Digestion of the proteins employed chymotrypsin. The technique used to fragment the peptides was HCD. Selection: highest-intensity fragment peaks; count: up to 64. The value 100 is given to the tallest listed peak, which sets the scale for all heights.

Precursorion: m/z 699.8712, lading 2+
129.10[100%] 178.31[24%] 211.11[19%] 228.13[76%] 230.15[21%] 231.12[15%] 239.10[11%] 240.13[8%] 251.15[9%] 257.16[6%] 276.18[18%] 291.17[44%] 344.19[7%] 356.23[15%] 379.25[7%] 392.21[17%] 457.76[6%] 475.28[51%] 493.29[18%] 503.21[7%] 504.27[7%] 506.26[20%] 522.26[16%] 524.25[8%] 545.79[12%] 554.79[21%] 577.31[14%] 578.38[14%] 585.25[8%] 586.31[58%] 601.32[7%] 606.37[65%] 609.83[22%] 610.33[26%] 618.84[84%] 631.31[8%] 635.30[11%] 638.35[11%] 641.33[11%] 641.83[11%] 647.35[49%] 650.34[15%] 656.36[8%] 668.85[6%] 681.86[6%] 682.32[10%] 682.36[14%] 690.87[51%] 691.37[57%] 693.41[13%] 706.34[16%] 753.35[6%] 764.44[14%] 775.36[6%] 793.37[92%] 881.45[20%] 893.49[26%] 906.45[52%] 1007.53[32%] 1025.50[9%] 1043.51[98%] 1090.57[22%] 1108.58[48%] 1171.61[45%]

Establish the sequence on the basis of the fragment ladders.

The precursor is at m/z 699.8712, its charge is 2+, and its neutral mass is 1397.728 Da.

The y-ion series, read from the C-terminus, with a start of 19.018 (water plus a proton):
y? 291.17: +272.15 = a gap (residues unknown)
y? 392.21: +101.04 = T
y? 506.26: +114.05 = N
y? 635.30: +129.04 = E
y? 706.34: +71.04 = A
y? 793.37: +87.03 = S
y? 906.45: +113.08 = L/I
y? 1043.51: +137.06 = H
y? 1171.61: +128.10 = K
Between the last y ion and the whole peptide (MH+): 227.13 = a gap (could be A + R, or L/I + N, or Q + V, in either order)

b series, N-terminal end first, starting from the mass of a proton (1.007):
b2 228.13: +227.12 = a gap (could be A + R, or L/I + N, or Q + V, in either order)
b3 356.23: +128.10 = K
b4 493.29: +137.06 = H
b5 606.37: +113.08 = L/I
b6 693.41: +87.04 = S
b7 764.44: +71.03 = A
b8 893.49: +129.05 = E
b9 1007.53: +114.04 = N
b10 1108.58: +101.05 = T
MH+ less water exceeds the last b ion by 272.14, corresponding to a gap (residues unknown)

These steps get as far as [227.12]KHLSAENT[272.15], leaving the gaps open. Leu and Ile weigh the same, so both are written L.

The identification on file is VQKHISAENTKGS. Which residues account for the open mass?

Gap 227.12 -> VQ (227.127)
Gap 272.15 -> KGS (272.148)
Peptide mass: 1397.726 Da (calculated).

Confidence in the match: high
Fragment assignments: y(3) = 291.17; y(4) = 392.21; y(5) = 506.26; y(6) = 635.30; y(7) = 706.34; y(8) = 793.37; y(9) = 906.45; y(10) = 1043.51; y(10)^2 = 522.26; y(11) = 1171.61; y(11)^2 = 586.31; y(12)^2 = 650.34; b(2) = 228.13; b(3) = 356.23; b(4) = 493.29; b(5) = 606.37; b(6) = 693.41; b(7) = 764.44; b(8) = 893.49; b(9) = 1007.53; b(9)^2 = 504.27; b(10) = 1108.58; b(10)^2 = 554.79; b(11)^2 = 618.84; b(12)^2 = 647.35; y(8)-H2O = 775.36; y(10)-H2O = 1025.50; y(12)-H2O^2 = 641.33; y(12)-NH3^2 = 641.83; b(2)-NH3 = 211.11; b(4)-H2O = 475.28; b(10)-H2O = 1090.57; b(10)-H2O^2 = 545.79; b(11)-H2O^2 = 609.83; b(11)-NH3^2 = 610.33; b(12)-H2O^2 = 638.35; a(5) = 578.38; prec-H2O^2 = 690.87; prec-NH3^2 = 691.37; internal TK = 230.15; internal HI = 251.15; internal QK = 257.16; internal NTK = 344.19; internal KHI = 379.25